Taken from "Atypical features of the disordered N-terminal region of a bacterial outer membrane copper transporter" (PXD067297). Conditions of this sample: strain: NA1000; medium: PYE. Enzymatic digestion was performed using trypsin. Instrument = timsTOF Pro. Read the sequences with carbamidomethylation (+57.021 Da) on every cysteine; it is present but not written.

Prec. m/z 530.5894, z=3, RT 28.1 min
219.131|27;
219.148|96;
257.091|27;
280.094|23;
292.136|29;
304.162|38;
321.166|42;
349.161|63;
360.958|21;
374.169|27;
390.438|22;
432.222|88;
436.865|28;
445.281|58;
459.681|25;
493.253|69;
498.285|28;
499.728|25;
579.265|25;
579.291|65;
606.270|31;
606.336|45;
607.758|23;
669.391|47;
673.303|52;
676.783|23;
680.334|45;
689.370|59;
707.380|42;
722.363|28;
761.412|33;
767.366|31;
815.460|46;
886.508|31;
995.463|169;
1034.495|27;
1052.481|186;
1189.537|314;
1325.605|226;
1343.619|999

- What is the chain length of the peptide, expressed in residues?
  Residue count: 15.

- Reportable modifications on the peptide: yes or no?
  No modifications to list.

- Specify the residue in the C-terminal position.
  Arginine, i.e. R.

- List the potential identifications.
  {"FVPGHGPMSTFGAER": "99%"}

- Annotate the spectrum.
  y13	1343.619
y11	1189.537
y13-18	1325.605
y10	1052.481
y9	995.463
a2	219.148
y4	432.222
y5	579.291
internal PGHG	349.161
y6	680.334
y2	304.162
y7	767.366

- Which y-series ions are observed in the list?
  y2, y4, y5, y6, y7, y9, y10, y11 and y13.